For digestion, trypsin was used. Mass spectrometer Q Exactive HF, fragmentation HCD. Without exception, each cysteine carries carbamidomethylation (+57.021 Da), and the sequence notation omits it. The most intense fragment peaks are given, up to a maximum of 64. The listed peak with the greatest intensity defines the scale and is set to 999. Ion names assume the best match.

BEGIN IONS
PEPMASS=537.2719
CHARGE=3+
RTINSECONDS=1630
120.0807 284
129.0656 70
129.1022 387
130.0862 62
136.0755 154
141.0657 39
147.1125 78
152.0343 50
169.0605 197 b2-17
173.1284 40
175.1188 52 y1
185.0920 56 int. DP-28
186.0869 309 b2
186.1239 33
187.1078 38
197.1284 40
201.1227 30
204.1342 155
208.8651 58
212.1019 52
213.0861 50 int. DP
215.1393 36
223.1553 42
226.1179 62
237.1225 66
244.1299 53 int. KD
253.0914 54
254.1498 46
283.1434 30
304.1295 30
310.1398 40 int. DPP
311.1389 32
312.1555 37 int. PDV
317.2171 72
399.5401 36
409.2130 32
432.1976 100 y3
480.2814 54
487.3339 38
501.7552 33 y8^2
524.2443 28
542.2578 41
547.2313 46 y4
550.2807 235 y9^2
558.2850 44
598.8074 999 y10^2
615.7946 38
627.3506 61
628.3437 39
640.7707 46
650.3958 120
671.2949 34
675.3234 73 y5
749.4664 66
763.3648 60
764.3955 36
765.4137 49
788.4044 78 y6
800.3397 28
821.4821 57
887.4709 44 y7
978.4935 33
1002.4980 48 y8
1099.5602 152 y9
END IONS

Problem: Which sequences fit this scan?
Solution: GQLDPPDVLKDCPR
How sure: high, 99%

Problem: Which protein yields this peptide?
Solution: Glutathione transferase (pdam_00021223, A0A3M6TQM7, Pocillopora damicornis), residues 173 to 186; number of other genes with the same peptide: 1.

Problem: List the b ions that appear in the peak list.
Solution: b2.

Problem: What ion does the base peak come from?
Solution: m/z 598.8074 represents y10^2, namely the last 10 residues (PPDVLKDCPR), charge 2+.

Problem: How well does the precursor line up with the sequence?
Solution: The theoretical m/z is 537.2716, which gives an error of +0.5 ppm.